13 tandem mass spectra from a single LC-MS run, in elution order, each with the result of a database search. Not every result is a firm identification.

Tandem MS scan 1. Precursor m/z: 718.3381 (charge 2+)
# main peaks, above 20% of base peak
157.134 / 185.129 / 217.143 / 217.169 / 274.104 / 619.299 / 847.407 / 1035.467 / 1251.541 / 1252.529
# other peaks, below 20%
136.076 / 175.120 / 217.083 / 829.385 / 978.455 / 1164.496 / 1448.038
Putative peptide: AISEGMEVC[+57.0215]GINR
Reliability: 99%
Next best: n/a
Molecular formula: C57H98N18O21S2 | Theoretical neutral mass: 1434.6595 Da | Precursor error: +1.5 ppm | Protein match: ATP-dependent 6-phosphofructokinase (pfkA, Q8DTX6) | Taxon: Streptococcus mutans | Residues the ladder does not order: A1-I2, E7-V8, C9-N12
Fragment assignments: 157.13 (a2), 175.12 (y1), 185.13 (b2), 217.08 (internal-SE), 274.10 (internal-SEG), 619.30 (y5), 829.39 (y7-H2O), 847.41 (y7), 978.46 (y8), 1035.47 (y9), 1164.50 (y10), 1251.54 (y11)

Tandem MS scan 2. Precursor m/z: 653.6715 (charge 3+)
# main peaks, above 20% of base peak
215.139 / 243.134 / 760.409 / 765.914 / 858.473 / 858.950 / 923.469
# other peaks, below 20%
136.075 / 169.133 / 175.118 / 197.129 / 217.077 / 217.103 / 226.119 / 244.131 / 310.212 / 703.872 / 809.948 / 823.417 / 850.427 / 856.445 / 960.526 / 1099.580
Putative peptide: IEADSNNVRPLFINNSR
Reliability: 90%
Next best: n/a
Molecular formula: C83H135N27O28 | Theoretical neutral mass: 1957.9970 Da | Precursor error: -2.2 ppm | Protein match: Shikimate kinase (aroK, A0AAX1K5B1) | Taxon: Streptococcus mutans | Residues the ladder does not order: S5-R9, P10-S16
Fragment assignments: 175.12 (y1), 215.14 (a2), 243.13 (b2), 765.91 (y13++), 823.42 (y14++), 850.43 (y15-NH3++), 858.95 (y15++), 923.47 (y16++), 960.53 (y8), 1099.58 (y9-NH3)

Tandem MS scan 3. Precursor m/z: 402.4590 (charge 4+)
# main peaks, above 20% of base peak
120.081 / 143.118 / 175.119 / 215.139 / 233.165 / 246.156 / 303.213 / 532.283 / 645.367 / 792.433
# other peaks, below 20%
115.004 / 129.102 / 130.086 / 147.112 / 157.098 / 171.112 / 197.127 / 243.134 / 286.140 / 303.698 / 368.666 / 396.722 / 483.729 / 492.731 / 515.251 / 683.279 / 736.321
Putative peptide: SPDLDAHLVGENIAR
Reliability: 60%
Next best: n/a
Fragment assignments: 157.10 (a2), 175.12 (y1), 246.16 (y2), 368.67 (b7++), 736.32 (b7)

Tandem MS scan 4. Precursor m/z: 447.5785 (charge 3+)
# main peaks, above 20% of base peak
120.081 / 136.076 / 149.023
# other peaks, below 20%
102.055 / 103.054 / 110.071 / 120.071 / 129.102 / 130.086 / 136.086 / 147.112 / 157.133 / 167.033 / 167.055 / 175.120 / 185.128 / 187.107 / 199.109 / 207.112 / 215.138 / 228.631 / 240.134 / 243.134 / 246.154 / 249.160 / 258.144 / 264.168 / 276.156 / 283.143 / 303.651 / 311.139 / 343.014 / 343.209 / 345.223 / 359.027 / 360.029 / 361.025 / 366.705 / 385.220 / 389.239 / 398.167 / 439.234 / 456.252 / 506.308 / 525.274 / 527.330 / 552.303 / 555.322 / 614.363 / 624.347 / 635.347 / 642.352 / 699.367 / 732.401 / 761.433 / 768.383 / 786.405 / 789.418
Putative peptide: AIRDVSFYLEK
Reliability: 99%
Next best: n/a
Molecular formula: C62H97N15O18 | Theoretical neutral mass: 1339.7136 Da | Precursor error: +0.1 ppm | Protein match: ABC transporter ATP-binding protein (IGS65_006535, A0AAX1K1R1) | Taxon: Streptococcus mutans | Residues the ladder does not order: R3-D4
Fragment assignments: 102.06 (immonium E), 120.08 (immonium F), 129.10 (y1-H2O), 130.09 (y1-NH3), 136.08 (immonium Y), 147.11 (y1), 157.13 (a2), 185.13 (b2), 187.11 (internal-VS), 215.14 (internal-LE-CO), 228.63 (b4++), 243.13 (internal-LE), 258.14 (y2-H2O), 276.16 (y2), 283.14 (internal-FY-CO), 311.14 (internal-FY), 385.22 (internal-IRD), 389.24 (y3), 398.17 (internal-SFY), 439.23 (b4-NH3), 456.25 (b4), 527.33 (a5), 552.30 (y4), 555.32 (b5), 614.36 (a6), 624.35 (b6-H2O), 635.35 (y10++), 642.35 (b6), 699.37 (y5), 761.43 (a7), 768.38 (y6-H2O), 786.41 (y6), 789.42 (b7)

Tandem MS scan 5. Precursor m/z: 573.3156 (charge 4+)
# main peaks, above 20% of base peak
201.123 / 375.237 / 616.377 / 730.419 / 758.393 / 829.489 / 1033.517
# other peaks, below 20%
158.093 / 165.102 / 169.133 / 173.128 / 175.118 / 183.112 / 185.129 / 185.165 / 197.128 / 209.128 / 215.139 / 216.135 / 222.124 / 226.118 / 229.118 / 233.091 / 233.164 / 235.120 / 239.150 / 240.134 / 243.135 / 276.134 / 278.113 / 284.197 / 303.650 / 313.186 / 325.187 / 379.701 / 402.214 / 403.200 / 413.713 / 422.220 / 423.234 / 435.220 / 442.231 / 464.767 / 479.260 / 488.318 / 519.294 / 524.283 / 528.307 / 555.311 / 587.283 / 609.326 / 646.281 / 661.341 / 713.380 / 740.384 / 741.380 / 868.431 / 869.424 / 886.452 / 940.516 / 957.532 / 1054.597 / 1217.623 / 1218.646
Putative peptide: QKYPSKEIVAIFQPHTFTR
Reliability: 90%
Next best: n/a
Molecular formula: C107H164N28O28 | Theoretical neutral mass: 2289.2270 Da | Precursor error: +2.8 ppm | Protein match: UDP-N-acetylmuramate--L-alanine ligase (murC, Q8DSP4) | Taxon: Streptococcus mutans | Residues the ladder does not order: Q1-V9, A10-I11, F17-T18
Fragment assignments: 158.09 (y1-NH3), 175.12 (y1), 185.13 (internal-AI), 215.14 (internal-EI-CO), 216.14 (internal-SK), 226.12 (internal-QP), 235.12 (internal-PH), 239.15 (b2-H2O), 240.13 (b2-NH3), 243.14 (internal-EI), 276.13 (internal-FQ), 284.20 (internal-IVA), 313.19 (internal-PSK), 379.70 (y6++), 402.21 (b3-H2O), 403.20 (b3-NH3), 422.22 (b7-H2O++), 423.23 (y3), 435.22 (y7-NH3++), 442.23 (internal-PSKE), 479.26 (b8-NH3++), 524.28 (y4), 555.31 (internal-PSKEI), 587.28 (b5-NH3), 609.33 (y10++), 661.34 (y5), 740.38 (y6-H2O), 758.39 (y6), 869.42 (y7-NH3), 886.45 (y7), 1033.52 (y8)
Probable co-eluting peptide: EVYNGTPQVNQISLR (3+), giving 229.12 (b2), 375.24 (y3), 488.32 (y4), 616.38 (y5), 730.42 (y6), 829.49 (y7), 1054.60 (y9)

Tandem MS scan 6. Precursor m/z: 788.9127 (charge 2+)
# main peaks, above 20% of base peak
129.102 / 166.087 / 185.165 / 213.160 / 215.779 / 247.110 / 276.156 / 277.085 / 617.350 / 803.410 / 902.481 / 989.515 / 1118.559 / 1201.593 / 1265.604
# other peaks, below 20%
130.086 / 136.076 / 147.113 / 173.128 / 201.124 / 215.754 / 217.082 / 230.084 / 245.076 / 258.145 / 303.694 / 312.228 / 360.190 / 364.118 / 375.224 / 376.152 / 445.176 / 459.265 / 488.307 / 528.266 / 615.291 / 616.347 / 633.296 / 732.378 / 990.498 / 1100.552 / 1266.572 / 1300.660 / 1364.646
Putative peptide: VLVM[+15.9949]ESVADELVEK
Reliability: 99%
Next best: n/a
Molecular formula: C68H117N15O25S | Theoretical neutral mass: 1575.8066 Da | Precursor error: +2.7 ppm | Protein match: NADP-dependent glyceraldehyde-3-phosphate dehydrogenase (gapN, Q59931) | Taxon: Streptococcus mutans | Residues the ladder does not order: V1-L2
Fragment assignments: 129.10 (y1-H2O), 130.09 (y1-NH3), 147.11 (y1), 185.17 (a2), 213.16 (b2), 217.08 (internal-ES), 245.08 (internal-DE), 247.11 (internal-VM[+15.9949]), 258.15 (y2-H2O), 276.16 (y2), 277.09 (internal-M[+15.9949]E), 312.23 (b3), 364.12 (internal-M[+15.9949]ES), 375.22 (y3), 376.15 (internal-VM[+15.9949]E), 459.27 (b4), 488.31 (y4), 617.35 (y5), 633.30 (y11++), 732.38 (y6), 803.41 (y7), 902.48 (y8), 989.52 (y9), 1100.55 (y10-H2O), 1118.56 (y10), 1201.59 (y11-CH4SO), 1265.60 (y11), 1300.66 (y12-CH4SO)

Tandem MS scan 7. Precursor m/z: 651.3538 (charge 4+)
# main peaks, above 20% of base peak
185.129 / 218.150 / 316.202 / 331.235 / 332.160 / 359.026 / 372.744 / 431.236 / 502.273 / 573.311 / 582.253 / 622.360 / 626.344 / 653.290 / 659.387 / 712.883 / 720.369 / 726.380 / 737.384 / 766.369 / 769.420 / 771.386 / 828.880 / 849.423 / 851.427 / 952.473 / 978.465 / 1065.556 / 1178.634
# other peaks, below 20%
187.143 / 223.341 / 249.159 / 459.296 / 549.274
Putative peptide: KKAPAYLTDLDHALITNDYQLAK
Reliability: 90%
Next best: n/a
Molecular formula: C118H188N30O36 | Theoretical neutral mass: 2601.3803 Da | Precursor error: +2.2 ppm | Protein match: Class III stress response-related ATP-dependent Clp protease, ATP-binding subunit (clpC, Q8DS14) | Taxon: Streptococcus mutans | Residues the ladder does not order: K1-Y6, L7-A13, A22-K23
Fragment assignments: 185.13 (internal-AL), 218.15 (y2), 331.24 (y3), 332.16 (internal-PAY), 459.30 (y4), 622.36 (y5), 659.39 (b6), 712.88 (b13++), 737.38 (y6), 769.42 (b14++), 851.43 (y7), 952.47 (y8), 1065.56 (y9), 1178.63 (y10)

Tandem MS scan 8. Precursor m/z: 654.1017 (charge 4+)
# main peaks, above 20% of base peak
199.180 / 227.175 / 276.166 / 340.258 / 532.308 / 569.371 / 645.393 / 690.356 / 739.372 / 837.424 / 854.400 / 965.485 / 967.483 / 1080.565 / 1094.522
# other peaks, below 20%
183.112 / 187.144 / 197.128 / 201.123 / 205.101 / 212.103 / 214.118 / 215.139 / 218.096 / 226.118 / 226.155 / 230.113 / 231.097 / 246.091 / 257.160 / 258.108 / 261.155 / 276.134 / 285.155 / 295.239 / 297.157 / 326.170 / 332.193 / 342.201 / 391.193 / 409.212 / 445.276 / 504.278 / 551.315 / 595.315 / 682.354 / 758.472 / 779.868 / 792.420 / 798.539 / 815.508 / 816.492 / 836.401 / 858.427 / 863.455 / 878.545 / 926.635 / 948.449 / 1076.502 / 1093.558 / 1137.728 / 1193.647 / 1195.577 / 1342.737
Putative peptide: GVGATMTEVEAPKPVETTGIISIANK
Reliability: 90%
Next best: n/a
Molecular formula: C113H193N29O39S | Theoretical neutral mass: 2612.3731 Da | Precursor error: +1.7 ppm | Residues the ladder does not order: G1-G3, T5-G19, N25-K26
Fragment assignments: 214.12 (b3), 257.16 (a4), 261.16 (y2), 285.16 (b4), 332.19 (y3), 445.28 (y4), 532.31 (y5), 645.39 (y6), 758.47 (y7)
Probable co-eluting peptide: LTEQFWLDTR (2+), giving 215.14 (b2), 276.17 (y2), 391.19 (y3), 504.28 (y4), 690.36 (y5), 837.42 (y6), 965.49 (y7), 1094.52 (y8), 1195.58 (y9)

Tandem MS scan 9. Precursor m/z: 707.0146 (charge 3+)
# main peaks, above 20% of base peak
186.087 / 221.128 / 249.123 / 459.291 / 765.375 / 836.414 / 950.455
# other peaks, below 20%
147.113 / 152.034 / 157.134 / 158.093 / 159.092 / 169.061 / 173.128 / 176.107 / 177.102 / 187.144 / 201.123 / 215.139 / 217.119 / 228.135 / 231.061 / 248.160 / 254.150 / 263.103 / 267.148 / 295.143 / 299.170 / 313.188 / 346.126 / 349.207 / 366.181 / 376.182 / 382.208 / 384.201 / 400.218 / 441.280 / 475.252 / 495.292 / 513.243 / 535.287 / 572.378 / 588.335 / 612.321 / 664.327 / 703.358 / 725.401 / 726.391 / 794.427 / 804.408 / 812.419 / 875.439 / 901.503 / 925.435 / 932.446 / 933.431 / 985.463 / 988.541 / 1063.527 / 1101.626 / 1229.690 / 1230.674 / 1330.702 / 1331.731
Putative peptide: GQITINAGDDAINATEWTTK
Reliability: 99%
Next best: n/a
Molecular formula: C90H143N25O34 | Theoretical neutral mass: 2118.0229 Da | Precursor error: -0.5 ppm | Protein match: Carbohydrate-binding domain-containing protein (IGS65_007965, A0AAX1K1I4) | Taxon: Streptococcus mutans | Residues the ladder does not order: G1-Q2, I5-D10
Fragment assignments: 147.11 (y1), 158.09 (a2), 159.09 (immonium W), 169.06 (b2-NH3), 186.09 (b2), 248.16 (y2), 299.17 (b3), 349.21 (y3), 382.21 (b4-H2O), 400.22 (b4), 495.29 (b5-H2O), 535.29 (y4), 664.33 (y5), 765.38 (y6), 836.41 (y7), 932.45 (y8-H2O), 933.43 (y8-NH3), 950.46 (y8), 985.46 (b10), 1063.53 (y9)
Probable co-eluting peptide: TFFFDETGALSNNTLPSKK (3+), giving 249.12 (b2), 459.29 (y4), 572.38 (y5), 901.50 (y8), 988.54 (y9), 1101.63 (y10)

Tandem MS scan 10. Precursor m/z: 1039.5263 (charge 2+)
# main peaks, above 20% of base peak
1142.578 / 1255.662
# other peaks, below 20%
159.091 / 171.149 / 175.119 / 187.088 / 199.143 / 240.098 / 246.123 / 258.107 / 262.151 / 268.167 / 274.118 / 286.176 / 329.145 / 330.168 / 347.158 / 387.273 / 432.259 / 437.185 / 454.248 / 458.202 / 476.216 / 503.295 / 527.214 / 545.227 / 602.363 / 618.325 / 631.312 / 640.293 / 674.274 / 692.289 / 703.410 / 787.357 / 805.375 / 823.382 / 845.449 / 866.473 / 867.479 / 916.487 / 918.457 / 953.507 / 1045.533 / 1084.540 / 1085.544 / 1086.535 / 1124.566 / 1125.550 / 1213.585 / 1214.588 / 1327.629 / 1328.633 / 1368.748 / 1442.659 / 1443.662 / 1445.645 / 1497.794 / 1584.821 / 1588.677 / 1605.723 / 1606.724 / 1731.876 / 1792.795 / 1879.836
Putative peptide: SSTAFSELLPEAQVDAAVSR
Reliability: 99%
Next best: n/a
Molecular formula: C89H144N24O33 | Theoretical neutral mass: 2077.0328 Da | Precursor error: +2.5 ppm | Protein match: Acetyltransferase (IGS65_007985, A0AAX1K1P1) | Taxon: Streptococcus mutans | Residues the ladder does not order: S1-A4, Q13-V14, A17-V18
Fragment assignments: 175.12 (y1), 258.11 (b3-H2O), 262.15 (y2), 329.15 (b4-H2O), 330.17 (internal-SEL), 347.16 (b4), 432.26 (y4), 476.22 (b5-H2O), 503.30 (y5), 618.33 (y6), 640.29 (internal-PEAQVD), 692.29 (b7-H2O), 805.38 (b8-H2O), 823.38 (b8), 845.45 (y8), 916.49 (y9), 918.46 (b9-H2O), 1045.53 (y10), 1124.57 (y11-H2O), 1125.55 (y11-NH3), 1142.58 (y11), 1255.66 (y12), 1368.75 (y13), 1497.79 (y14), 1584.82 (y15), 1731.88 (y16)
Probable co-eluting peptide: VVSWYDNEMSYTSQLVR (2+), giving 199.14 (b2), 286.18 (b3), 387.27 (y3), 602.36 (y5), 703.41 (y6), 866.47 (y7), 953.51 (y8), 1084.54 (y9), 1213.59 (y10), 1327.63 (y11), 1442.66 (y12), 1605.72 (y13)

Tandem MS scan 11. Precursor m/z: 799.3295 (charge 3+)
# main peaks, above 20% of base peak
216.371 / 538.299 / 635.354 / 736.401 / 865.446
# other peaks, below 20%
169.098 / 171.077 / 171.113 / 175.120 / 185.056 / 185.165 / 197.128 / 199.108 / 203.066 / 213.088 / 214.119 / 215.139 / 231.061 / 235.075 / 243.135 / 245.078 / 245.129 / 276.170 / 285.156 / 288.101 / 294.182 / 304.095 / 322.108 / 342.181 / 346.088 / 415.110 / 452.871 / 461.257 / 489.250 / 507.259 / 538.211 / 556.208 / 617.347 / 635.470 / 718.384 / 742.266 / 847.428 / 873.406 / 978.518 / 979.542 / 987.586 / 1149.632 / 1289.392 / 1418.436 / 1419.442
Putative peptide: M[+15.9949]SSFSADSDDDDELETPPFFK
Reliability: 99%
Next best: n/a
Molecular formula: C103H146N22O42S | Theoretical neutral mass: 2394.9686 Da | Precursor error: -0.8 ppm | Protein match: Cell division protein FtsZ (ftsZ, A0AAX1K0U4) | Taxon: Streptococcus mutans | Residues the ladder does not order: M1-S2, F4-S5, A6-D7, S8-D12, P18-F19, F20-K21
Fragment assignments: 171.08 (b2-CH4SO), 171.11 (internal-TP-CO), 185.06 (internal-DS-H2O), 199.11 (internal-TP), 203.07 (internal-DS), 215.14 (internal-EL-CO), 231.06 (internal-DD), 235.08 (b2), 243.14 (internal-EL), 245.08 (internal-DE), 245.13 (internal-PF), 276.17 (y2-H2O), 294.18 (y2), 304.10 (b3-H2O), 322.11 (b3), 342.18 (internal-PPF), 346.09 (internal-DDD), 489.25 (internal-PPFF), 538.30 (y4), 556.21 (b5), 635.35 (y5), 718.38 (y6-H2O), 736.40 (y6), 742.27 (b7), 847.43 (y7-H2O), 865.45 (y7), 978.52 (y8), 1289.39 (b12), 1418.44 (b13), 1419.44 (b13 isotope)

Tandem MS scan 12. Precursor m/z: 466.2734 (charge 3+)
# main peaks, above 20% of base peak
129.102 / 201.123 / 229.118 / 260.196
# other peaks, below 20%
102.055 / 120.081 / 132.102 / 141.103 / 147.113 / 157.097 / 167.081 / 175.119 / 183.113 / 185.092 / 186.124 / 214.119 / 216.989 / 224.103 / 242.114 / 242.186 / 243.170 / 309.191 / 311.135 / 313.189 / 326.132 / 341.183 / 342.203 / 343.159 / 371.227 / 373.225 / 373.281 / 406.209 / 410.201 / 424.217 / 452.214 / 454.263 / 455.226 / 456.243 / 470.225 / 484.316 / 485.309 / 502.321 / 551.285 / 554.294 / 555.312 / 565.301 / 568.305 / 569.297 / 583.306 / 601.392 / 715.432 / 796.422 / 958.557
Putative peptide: LDLPSGVNVEIKL
Reliability: 99%
Next best: n/a
Molecular formula: C63H109N15O20 | Theoretical neutral mass: 1395.7973 Da | Precursor error: +0.7 ppm | Protein match: Small ribosomal subunit protein uS10 (rpsJ, P48853) | Taxon: Streptococcus mutans | Residues the ladder does not order: L1-D2, S5-G6
Fragment assignments: 102.06 (immonium E), 132.10 (y1), 201.12 (a2), 224.10 (internal-PSG-H2O), 229.12 (b2), 242.11 (internal-PSG), 242.19 (y2-H2O), 243.17 (y2-NH3), 260.20 (y2), 313.19 (internal-VNV), 341.18 (internal-PSGV), 342.20 (b3), 343.16 (internal-NVE), 371.23 (internal-EIK), 373.28 (y3), 455.23 (internal-PSGVN), 456.24 (internal-NVEI), 484.32 (y4-H2O), 502.32 (y4), 554.29 (internal-PSGVNV), 555.31 (a6), 565.30 (b6-H2O), 583.31 (b6), 601.39 (y5), 715.43 (y6), 796.42 (b8), 958.56 (y9)

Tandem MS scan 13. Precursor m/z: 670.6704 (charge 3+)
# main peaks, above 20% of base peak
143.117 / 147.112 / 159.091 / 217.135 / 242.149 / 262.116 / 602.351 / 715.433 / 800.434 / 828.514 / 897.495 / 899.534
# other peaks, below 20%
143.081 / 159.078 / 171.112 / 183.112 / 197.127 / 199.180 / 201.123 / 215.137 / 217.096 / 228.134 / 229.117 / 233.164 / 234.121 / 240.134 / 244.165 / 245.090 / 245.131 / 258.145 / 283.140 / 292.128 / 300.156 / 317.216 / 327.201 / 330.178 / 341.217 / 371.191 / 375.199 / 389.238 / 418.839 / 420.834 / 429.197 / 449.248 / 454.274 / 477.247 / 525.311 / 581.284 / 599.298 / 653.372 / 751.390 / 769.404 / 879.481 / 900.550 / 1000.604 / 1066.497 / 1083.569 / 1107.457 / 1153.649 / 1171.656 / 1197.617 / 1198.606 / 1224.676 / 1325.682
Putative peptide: FNLFYQNWPFGAAHGLK
Reliability: 99%
Next best: n/a
Molecular formula: C99H132N24O22 | Theoretical neutral mass: 2008.9948 Da | Precursor error: -2.7 ppm | Protein match: Sucrose-6-phosphate hydrolase (scrB, P13522) | Taxon: Streptococcus mutans | Residues the ladder does not order: F1-N2, F4-Y5, G11-A12, G15-L16
Fragment assignments: 147.11 (y1), 159.09 (immonium W), 234.12 (a2), 245.09 (b2-NH3), 262.12 (b2), 317.22 (y3), 375.20 (b3), 449.25 (y9++), 454.27 (y4), 525.31 (y5), 581.28 (internal-PFGAAH), 653.37 (y7), 800.43 (y8), 897.50 (y9), 1083.57 (y10), 1197.62 (y11), 1325.68 (y12)

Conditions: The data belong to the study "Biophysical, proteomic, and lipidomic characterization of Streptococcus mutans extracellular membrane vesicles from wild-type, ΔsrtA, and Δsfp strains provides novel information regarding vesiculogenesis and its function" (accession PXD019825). Taxon: Streptococcus mutans serotype C. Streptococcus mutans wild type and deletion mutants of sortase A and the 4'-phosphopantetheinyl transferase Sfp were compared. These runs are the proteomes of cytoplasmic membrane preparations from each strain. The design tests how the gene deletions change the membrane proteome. Sample details: material: cytoplasmic membrane; medium: Terleckyj defined medium; genotype: srtA deletion. The sample was digested using trypsin. Data acquired on Q Exactive HF.